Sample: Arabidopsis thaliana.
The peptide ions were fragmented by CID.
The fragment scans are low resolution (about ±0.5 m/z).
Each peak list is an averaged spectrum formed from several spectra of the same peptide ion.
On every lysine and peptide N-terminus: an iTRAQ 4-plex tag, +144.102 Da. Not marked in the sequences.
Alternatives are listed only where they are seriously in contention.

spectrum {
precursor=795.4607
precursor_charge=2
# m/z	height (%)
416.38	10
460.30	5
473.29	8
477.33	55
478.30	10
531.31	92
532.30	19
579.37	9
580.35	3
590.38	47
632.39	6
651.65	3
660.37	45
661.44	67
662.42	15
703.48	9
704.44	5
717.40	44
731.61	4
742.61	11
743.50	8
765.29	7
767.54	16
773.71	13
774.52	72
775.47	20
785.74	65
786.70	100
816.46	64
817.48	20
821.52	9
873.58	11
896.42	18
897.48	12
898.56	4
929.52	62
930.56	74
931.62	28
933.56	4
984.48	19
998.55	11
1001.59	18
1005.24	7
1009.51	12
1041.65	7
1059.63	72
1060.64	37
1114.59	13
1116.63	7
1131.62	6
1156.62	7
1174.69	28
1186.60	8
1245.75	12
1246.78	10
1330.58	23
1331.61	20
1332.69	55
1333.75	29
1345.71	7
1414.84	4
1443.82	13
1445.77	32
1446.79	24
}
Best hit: ISADEGVLALWK
Confidence in the match: 99%
Modifications: only the fixed ones | Molecular formula: C68[13C]6H120N16[15N]2O20 | Monoisotopic mass: 1588.9068 Da | Cleavages seen: 10 of 11 | Protein match: Mitochondrial dicarboxylate/tricarboxylate transporter DTC (DTC, Q9C5M0) | Residues whose order the peaks leave open: W11-K12
Labelled peaks:
m/z 416.38: b3
m/z 460.30: y2-NH3
m/z 477.33: y2
m/z 478.30: y2 M+1
m/z 531.31: b4
m/z 532.30: b4 M+1
m/z 590.38: y3
m/z 632.39: a5
m/z 660.37: b5
m/z 661.44: y4
m/z 662.42: y4 M+1
m/z 717.40: b6
m/z 774.52: y5
m/z 775.47: y5 M+1
m/z 786.70: precursor-H2O^2
m/z 816.46: b7
m/z 817.48: b7 M+1
m/z 873.58: y6
m/z 929.52: b8
m/z 930.56: y7
m/z 931.62: y7 M+1
m/z 1041.65: y8-H2O
m/z 1059.63: y8
m/z 1060.64: y8 M+1
m/z 1156.62: y9-H2O
m/z 1174.69: y9
m/z 1245.75: y10
m/z 1246.78: y10 M+1
m/z 1332.69: y11
m/z 1333.75: y11 M+1